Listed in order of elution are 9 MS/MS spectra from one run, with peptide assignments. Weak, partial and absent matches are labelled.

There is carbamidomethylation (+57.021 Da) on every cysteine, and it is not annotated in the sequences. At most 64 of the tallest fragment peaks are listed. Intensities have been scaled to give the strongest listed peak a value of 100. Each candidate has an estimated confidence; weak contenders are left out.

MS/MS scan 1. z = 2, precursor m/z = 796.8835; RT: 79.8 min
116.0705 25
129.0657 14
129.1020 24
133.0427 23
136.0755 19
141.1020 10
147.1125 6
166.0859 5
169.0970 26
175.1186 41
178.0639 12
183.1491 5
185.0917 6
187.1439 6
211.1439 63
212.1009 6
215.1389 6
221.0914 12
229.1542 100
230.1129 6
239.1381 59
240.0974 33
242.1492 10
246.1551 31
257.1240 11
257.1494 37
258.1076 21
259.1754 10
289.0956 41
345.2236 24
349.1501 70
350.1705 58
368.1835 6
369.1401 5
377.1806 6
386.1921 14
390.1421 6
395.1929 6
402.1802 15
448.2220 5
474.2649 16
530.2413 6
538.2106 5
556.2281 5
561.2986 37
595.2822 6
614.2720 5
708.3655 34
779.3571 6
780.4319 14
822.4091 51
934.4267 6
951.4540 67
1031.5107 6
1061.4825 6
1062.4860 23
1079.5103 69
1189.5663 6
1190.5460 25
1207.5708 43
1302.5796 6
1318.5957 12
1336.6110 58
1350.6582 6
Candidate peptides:
1. [Acetyl]-TLEQQENFSEVAR (likely)
Observed mass: 1591.752 Da
Peak annotations:
116.07  a1
175.12  y1
229.15  a2
230.11  internal EQ-28
239.14  b2-18
240.10  internal EQ-18
246.16  y2
257.12  internal QQ
257.15  b2
258.11  internal EQ
345.22  y3
349.15  internal NFS
368.18  b3-18
386.19  b3
474.26  y4
561.30  y5
595.28  y10-18(2+)
708.37  y6
822.41  y7
934.43  y8-17
951.45  y8
1062.49  y9-17
1079.51  y9
1189.57  y10-18
1190.55  y10-17
1207.57  y10
1318.60  y11-18
1336.61  y11

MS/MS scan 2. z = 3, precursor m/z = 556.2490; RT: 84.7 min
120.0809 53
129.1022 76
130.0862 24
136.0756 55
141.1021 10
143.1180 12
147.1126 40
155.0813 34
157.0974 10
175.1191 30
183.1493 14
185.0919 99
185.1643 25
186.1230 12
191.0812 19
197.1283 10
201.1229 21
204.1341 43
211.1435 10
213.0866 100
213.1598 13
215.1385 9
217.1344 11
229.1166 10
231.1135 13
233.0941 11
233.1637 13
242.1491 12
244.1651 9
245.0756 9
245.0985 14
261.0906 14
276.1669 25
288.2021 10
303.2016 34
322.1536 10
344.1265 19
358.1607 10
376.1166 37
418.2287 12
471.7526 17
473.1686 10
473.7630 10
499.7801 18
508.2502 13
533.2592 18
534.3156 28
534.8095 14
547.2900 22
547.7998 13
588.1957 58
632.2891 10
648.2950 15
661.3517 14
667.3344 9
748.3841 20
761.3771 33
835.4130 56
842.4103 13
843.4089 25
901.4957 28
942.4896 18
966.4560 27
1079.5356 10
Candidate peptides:
1. [Delta:H(2)C(2)]-ADMEDLMSSKDDVGK (very likely)
Mods: an acetaldehyde adduct on the N-terminus | Monoisotopic mass: 1665.7226 Da | Intensity explained: 48% | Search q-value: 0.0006 | Observed mass: 1665.725 Da
Peak annotations:
129.10  y1-18
130.09  y1-17
147.11  y1
185.09  a2
186.12  y2-18
204.13  y2
213.09  b2
303.20  y3
344.13  b3
358.16  internal EDL
376.12  internal DME
418.23  y4
473.17  b4
533.26  y5
588.20  b5
661.35  y6
748.38  y7
835.41  y8
966.46  y9
1079.54  y10

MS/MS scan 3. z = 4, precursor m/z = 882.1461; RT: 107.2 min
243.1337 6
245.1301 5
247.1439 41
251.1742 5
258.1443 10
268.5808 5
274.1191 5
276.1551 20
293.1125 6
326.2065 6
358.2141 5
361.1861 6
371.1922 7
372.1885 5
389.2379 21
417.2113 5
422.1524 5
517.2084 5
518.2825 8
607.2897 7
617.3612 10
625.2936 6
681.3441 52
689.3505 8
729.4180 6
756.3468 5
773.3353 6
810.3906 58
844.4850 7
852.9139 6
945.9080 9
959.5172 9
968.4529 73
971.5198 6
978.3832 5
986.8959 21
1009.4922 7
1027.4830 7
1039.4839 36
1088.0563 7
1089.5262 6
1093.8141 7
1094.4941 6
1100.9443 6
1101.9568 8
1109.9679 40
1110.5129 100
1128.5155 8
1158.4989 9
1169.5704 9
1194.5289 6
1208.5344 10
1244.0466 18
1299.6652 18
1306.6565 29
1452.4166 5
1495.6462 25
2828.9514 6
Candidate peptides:
1. VFNTYSNEDYDRRN[Deamidated]DDVDPVAASAEYELEK (toss-up)
2. VFNTYSNEDYDRRNDDVDPVAASAEYELEK with an M+1 precursor (long shot)
3. VFNTYSN[Deamidated]EDYDRRNDDVDPVAASAEYELEK (long shot)
Observed mass: 3524.555 Da
Peak annotations (top candidate):
243.13  internal EL
247.14  b2
258.14  y2-18
276.16  y2
293.11  internal EY
361.19  b3
389.24  y3
422.15  internal EYE
518.28  y4
607.29  b5-18
625.29  b5
681.34  y5
810.39  y6
945.91  b15(2+)
968.45  y8
1039.48  y9
1089.53  y19(2+)
1093.81  y28(3+)
1101.96  b18-17(2+)
1110.51  y10
1208.53  b20(2+)
1244.05  b21(2+)
1306.66  y12
1495.65  b26-18(2+)

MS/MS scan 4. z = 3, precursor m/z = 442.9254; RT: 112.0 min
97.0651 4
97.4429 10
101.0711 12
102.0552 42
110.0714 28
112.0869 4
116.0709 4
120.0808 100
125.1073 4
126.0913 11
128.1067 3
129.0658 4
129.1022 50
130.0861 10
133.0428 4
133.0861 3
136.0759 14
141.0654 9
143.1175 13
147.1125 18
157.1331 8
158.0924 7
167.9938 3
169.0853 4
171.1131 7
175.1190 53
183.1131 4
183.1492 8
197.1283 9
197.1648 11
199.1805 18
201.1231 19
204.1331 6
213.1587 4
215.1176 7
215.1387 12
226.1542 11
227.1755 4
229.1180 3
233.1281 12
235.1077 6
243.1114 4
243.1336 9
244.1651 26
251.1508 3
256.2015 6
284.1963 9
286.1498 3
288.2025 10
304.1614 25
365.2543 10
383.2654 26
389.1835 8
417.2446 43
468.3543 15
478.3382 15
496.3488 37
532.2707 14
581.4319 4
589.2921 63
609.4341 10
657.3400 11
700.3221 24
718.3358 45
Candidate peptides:
1. [Acetyl]-KLVIIEGDLER (likely)
Observed mass: 1325.754 Da
Peak annotations:
102.06  immonium E
112.09  immonium R-17
143.12  a1
158.09  y1-17
171.11  b1
175.12  y1
199.18  internal II-28
201.12  internal DL-28
213.16  internal LV
215.14  internal IE-28
227.18  internal II
229.12  internal DL
243.13  internal IE
256.20  a2
284.20  b2
286.15  y2-18
304.16  y2
365.25  b3-18
383.27  b3
417.24  y3
468.35  a4
478.34  b4-18
496.35  b4
532.27  y4
589.29  y5
609.43  b5
700.32  y6-18
718.34  y6

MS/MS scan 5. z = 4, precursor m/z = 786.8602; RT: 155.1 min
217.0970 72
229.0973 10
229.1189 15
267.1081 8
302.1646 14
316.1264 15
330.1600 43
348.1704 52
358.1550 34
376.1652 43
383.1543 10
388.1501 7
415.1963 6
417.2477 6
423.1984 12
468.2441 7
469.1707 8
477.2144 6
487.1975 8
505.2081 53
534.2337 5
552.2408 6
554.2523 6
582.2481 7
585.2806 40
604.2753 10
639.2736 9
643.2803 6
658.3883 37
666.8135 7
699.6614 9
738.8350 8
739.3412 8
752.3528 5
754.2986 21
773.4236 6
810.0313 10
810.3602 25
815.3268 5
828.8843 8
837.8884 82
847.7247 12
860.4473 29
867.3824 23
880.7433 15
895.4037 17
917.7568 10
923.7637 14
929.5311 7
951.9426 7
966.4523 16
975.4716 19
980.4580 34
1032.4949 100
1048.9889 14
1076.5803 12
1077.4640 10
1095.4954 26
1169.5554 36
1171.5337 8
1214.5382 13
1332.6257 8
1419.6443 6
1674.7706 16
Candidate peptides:
1. FWEVISDEHGIDPT[Formyl]GTYHGDSDLQLER (long shot)
2. FWEVISDEHGIDPTGT[Formyl]YHGDSDLQLER (long shot)
Observed mass: 3143.412 Da
Peak annotations (top candidate):
415.20  internal WEV
417.25  y3
423.20  internal HGID
469.17  internal SDEH
585.28  y10(2+)
658.39  y5
666.81  y11(2+)
773.42  y6
810.36  y14(2+)
860.45  y7
867.38  b23(3+)
975.47  y8
1032.49  y9
1169.56  y10
1332.63  y11

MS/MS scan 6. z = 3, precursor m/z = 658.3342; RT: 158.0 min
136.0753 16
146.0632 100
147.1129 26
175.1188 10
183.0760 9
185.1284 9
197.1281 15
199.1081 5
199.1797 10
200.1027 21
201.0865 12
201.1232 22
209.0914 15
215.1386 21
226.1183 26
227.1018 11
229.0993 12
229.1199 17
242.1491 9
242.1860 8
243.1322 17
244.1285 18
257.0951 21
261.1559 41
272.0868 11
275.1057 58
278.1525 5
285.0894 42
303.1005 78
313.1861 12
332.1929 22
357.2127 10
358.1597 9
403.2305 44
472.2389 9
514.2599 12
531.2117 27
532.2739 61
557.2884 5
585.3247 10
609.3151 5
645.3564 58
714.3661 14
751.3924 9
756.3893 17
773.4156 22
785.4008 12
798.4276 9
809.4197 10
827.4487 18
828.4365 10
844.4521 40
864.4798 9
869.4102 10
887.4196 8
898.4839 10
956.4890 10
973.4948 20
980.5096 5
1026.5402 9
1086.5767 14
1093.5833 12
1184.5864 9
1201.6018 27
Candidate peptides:
1. [Acetyl]-MEIDLKDLEAQIEAANK (very likely)
Mods: acetylation on the N-terminus | Chemical formula: C84H141N21O31S | Monoisotopic mass: 1971.9823 Da | Intensity explained: 74% | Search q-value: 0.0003 | Observed mass: 1971.981 Da
Peak annotations:
146.06  a1
147.11  y1
183.08  internal EA-18
200.10  internal AQ
201.09  internal EA
201.12  internal ID-28
215.14  internal EI-28
229.12  internal ID
242.15  internal QI
242.19  internal LK
243.13  internal EI
244.13  y2-17
261.16  y2
275.11  a2
285.09  b2-18
303.10  b2
313.19  internal AQI
332.19  y3
357.21  internal DLK
358.16  internal EID
403.23  y4
472.24  internal DLKD
514.26  y5-18
531.21  b4
532.27  y5
645.36  y6
756.39  y7-17
773.42  y7
844.45  y8
869.41  b7-18
887.42  b7
973.49  y9
1086.58  y10
1184.59  y11-17
1201.60  y11

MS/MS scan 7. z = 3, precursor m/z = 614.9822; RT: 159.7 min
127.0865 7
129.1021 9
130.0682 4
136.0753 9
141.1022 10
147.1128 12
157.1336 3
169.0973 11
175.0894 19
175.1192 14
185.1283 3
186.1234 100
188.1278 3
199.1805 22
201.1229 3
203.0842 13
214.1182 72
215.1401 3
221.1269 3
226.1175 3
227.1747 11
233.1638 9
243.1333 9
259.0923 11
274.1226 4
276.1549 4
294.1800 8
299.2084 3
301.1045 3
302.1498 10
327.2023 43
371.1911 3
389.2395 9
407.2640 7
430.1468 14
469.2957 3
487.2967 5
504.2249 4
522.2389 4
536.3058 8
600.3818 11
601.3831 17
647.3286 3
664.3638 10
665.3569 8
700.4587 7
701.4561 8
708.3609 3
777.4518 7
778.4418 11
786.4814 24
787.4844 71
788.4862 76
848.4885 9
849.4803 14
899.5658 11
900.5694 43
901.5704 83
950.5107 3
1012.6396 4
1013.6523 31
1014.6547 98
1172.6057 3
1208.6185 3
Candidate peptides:
1. MAATFIGN[Deamidated]STAIQELFK (toss-up)
2. MAATFIGNSTAIQ[Deamidated]ELFK (long shot)
Observed mass: 1841.925 Da
Peak annotations (top candidate):
129.10  y1-18
147.11  y1
175.09  a2
203.08  b2
274.12  b3
294.18  y2
407.26  y3
504.22  b5-18
522.24  b5
536.31  y4
664.36  y5
777.45  y6
848.49  y7
1208.62  y11

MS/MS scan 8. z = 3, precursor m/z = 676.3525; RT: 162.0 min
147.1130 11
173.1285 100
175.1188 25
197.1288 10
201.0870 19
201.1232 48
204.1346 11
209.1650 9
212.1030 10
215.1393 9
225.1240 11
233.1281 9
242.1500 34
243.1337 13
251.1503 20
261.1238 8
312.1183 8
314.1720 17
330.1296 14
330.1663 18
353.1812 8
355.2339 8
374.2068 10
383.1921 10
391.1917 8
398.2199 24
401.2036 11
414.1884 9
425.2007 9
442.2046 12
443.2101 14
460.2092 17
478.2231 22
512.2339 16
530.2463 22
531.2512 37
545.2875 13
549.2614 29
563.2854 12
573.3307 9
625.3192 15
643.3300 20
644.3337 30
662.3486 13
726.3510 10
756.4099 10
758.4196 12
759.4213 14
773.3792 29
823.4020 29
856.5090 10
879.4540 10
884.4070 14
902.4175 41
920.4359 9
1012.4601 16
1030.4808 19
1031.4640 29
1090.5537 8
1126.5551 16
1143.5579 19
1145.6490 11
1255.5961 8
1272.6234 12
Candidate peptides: unidentified
Observed mass: 2026.036 Da

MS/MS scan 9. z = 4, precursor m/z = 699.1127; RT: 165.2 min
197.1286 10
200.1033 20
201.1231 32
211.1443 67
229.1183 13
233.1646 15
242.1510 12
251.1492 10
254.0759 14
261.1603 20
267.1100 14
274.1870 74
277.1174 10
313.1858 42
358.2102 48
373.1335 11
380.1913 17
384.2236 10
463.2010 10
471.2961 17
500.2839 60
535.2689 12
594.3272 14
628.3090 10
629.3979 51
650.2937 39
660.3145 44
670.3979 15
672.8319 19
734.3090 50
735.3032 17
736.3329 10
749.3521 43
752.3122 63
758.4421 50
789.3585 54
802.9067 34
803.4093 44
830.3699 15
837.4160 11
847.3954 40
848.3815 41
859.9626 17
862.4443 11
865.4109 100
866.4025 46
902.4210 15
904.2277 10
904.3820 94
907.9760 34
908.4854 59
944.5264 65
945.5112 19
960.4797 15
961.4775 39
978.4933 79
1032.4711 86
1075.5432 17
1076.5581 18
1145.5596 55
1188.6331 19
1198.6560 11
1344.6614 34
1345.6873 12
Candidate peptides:
1. [Carbamyl]-DNTIEHLLPLFLAQLKDECPEVR (toss-up)
Observed mass: 2792.422 Da
Peak annotations:
274.19  y2
313.19  internal LAQ
358.21  internal PLF
380.19  internal IEH
471.30  internal LPLF
500.28  y4
628.31  y10-18(2+)
660.31  y5
672.83  y11(2+)
735.30  b6-18
789.36  y6
802.91  y13(2+)
803.41  y13(2+)+i
848.38  b7-18
866.40  b7
904.38  y7
907.98  y15(2+)
908.49  y15(2+)+i
945.51  b16(2+)
961.48  b8-18
1032.47  y8
1145.56  y9
1344.66  y11

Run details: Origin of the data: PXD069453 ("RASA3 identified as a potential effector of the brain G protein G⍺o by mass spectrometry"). The sample material stems from Mus musculus. The sample: material: whole brain lysate immunoprecipitate; treatment: anti-Gαo IP, GTPγS; dose: 100 µM nucleotide; extract: gel plug in-gel tryptic digest. Digestion enzyme: trypsin. Spectra were recorded on Q Exactive Plus using HCD fragmentation.